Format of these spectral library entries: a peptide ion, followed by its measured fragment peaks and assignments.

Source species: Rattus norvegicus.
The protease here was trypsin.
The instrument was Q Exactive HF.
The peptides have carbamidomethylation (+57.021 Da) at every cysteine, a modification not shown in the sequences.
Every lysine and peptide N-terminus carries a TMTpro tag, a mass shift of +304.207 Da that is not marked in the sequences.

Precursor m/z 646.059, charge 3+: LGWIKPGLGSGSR
110.071	2	?
112.087	1	R-NH3 immonium
120.081	1	?
136.076	1	?
158.092	2	y1-NH3
159.092	2	W immonium
175.119	7	y1
230.170	5	?
232.177	1	?
233.180	3	?
271.177	1	?
288.203	5	?
305.214	7	whole tag
323.225	2	?
359.156	2	?
388.288	3	?
390.304	4	a1
406.205	1	y4
418.298	10	b1
431.253	1	?
451.320	8	?
461.306	1	?
463.226	3	y5
471.258	1	?
475.320	4	b2
549.376	3	?
629.326	1	?
633.332	2	y7
633.404	3	a3
661.399	8	b3
670.353	2	?
679.394	1	?
713.358	6	y8-NH3
730.384	40	y8
746.490	1	a4
774.482	7	b4
789.495	2	internal-GWIK
791.508	2	?
861.501	1	?
1002.549	3	?
1005.561	2	?
1046.648	6	?
1049.659	8	?
1115.634	2	?
1118.643	3	?
1145.659	1	y9-NH3
1162.686	11	y9
1178.791	3	a5
1206.785	16	b5
1275.770	7	y10
1301.716	2	?
1304.725	2	?
1358.736	6	?
1360.860	2	b7
1362.750	7	?
1461.849	3	y11
1471.818	2	?
1473.945	1	b8
1474.833	3	?
1518.871	17	y12
1525.832	1	?
1530.966	1	b9
1532.857	2	?
1543.854	5	?
1549.873	6	?
1578.867	1	?
1596.875	1	?
1597.866	6	?
1605.893	8	?
1614.888	49	?
1622.914	46	?
1631.955	4	?
1642.883	8	?
1649.906	10	?
1703.985	3	?
1705.996	6	?
1739.998	1	?
1746.005	2	?
1758.009	5	?
1762.020	10	?
1776.025	64	?
1779.036	100	?
1807.030	9	?
1918.153	2	?
1936.163	80	p
Reliability: 0.99

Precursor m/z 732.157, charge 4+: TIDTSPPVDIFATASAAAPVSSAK
120.081	10	F immonium
159.076	2	internal-AS
169.097	3	internal-AP
169.133	19	internal-PV-CO
197.128	10	internal-PV
212.103	2	internal-ASA-H2O
230.113	3	internal-ASA
230.170	3	?
233.180	2	?
242.113	3	?
266.150	3	internal-PVS-H2O
266.186	3	?
284.159	6	internal-PVS
294.181	6	internal-PPV
301.151	2	internal-ASAA
302.150	2	?
305.215	3	whole tag
312.153	6	internal-PVD
353.180	2	?
372.186	2	?
384.188	3	?
406.262	7	b1
409.208	39	internal-PPVD
418.299	4	?
437.214	2	?
451.320	30	y1
455.225	4	?
460.261	2	?
473.236	2	?
494.298	3	?
517.367	3	?
519.346	8	b2
522.292	7	internal-PPVDI
522.357	20	y2
540.303	4	?
547.341	3	?
609.389	21	y3
634.373	19	b3
636.401	2	?
641.364	2	?
642.313	3	?
660.404	3	?
664.435	2	?
669.361	4	internal-PPVDIF
678.410	3	y4-H2O
695.421	2	?
696.421	51	y4
717.410	8	b4-H2O
735.421	19	b4
740.398	7	?
765.428	3	?
778.419	2	?
779.466	3	?
786.432	14	?
794.457	7	a5
795.493	8	y5
804.442	46	b5-H2O
821.450	4	?
822.452	100	b5
823.434	2	?
832.474	16	?
841.446	6	?
866.495	2	?
874.533	5	y6-H2O
891.540	2	?
892.542	79	y6
894.472	6	?
901.494	3	b6-H2O
912.484	4	?
937.536	3	?
945.559	6	?
963.495	4	?
963.578	12	y7
981.504	20	?
999.515	5	?
1027.470	2	?
1034.617	4	y8
1050.571	5	?
1052.541	9	?
1070.551	3	?
1084.495	9	?
1108.571	2	?
1115.630	6	b8
1141.588	4	?
1149.642	2	?
1192.686	2	y10
1194.634	2	?
1197.579	5	?
1212.629	3	?
1212.642	4	b9-H2O
1230.654	22	b9
1325.729	4	b10-H2O
1343.738	27	b10
1462.804	3	a11
1490.805	9	b11
1520.861	7	?
1561.842	5	b12
1715.917	2	b14-H2O
1894.015	4	?
2105.162	3	?
Reliability: 0.99

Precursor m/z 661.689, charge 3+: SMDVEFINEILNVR
120.081	74	F immonium
136.076	6	?
158.092	1	y1-NH3
175.119	11	y1
183.113	2	?
183.149	2	?
185.056	1	?
186.124	2	internal-NV-CO
187.108	1	?
201.123	1	internal-VE-CO
214.119	2	internal-NV
216.098	2	internal-NE-CO
226.082	3	internal-NE-H2O
228.134	5	internal-IN
229.118	2	internal-VE
230.170	2	?
233.165	6	?
233.180	1	?
244.093	7	internal-NE
249.123	2	?
257.161	2	y2-NH3
274.187	4	y2
292.129	2	?
305.214	2	whole tag
319.660	1	?
340.150	1	?
341.218	2	internal-ILN
348.257	1	?
357.177	6	internal-INE
371.204	4	y3-NH3
375.203	1	internal-FIN
387.134	2	?
388.230	10	y3
388.290	1	?
392.246	5	b1
425.239	2	?
451.320	14	?
462.280	2	?
468.278	4	?
470.261	2	internal-INEI
484.288	2	y4-NH3
501.314	24	y4
504.246	1	internal-EFIN
515.192	4	?
523.287	5	b2
549.332	1	?
564.404	3	?
576.324	5	?
577.326	5	?
581.362	10	?
614.398	27	y5
628.276	3	?
637.310	4	?
638.314	65	b3
643.410	3	?
679.431	3	?
694.446	8	?
709.387	3	a4
725.429	3	y6-H2O
727.346	1	?
736.380	3	?
737.382	41	b4
743.441	22	y6
753.425	2	?
810.381	1	?
822.504	11	?
838.429	7	a5
839.476	3	y7-H2O
840.457	11	y7-NH3
848.414	2	b5-H2O
857.484	73	y7
865.423	6	?
866.424	100	b5
868.452	10	?
953.542	6	y8-NH3
967.491	1	?
970.568	20	y8
981.537	3	?
985.497	7	a6
985.570	1	?
995.484	2	b6-H2O
1013.493	39	b6
1100.610	3	y9-NH3
1117.637	12	y9
1126.577	3	b7
1229.653	2	y10-NH3
1242.670	3	?
1246.679	4	y10
1321.823	7	?
1369.662	5	b9
Reliability: 0.99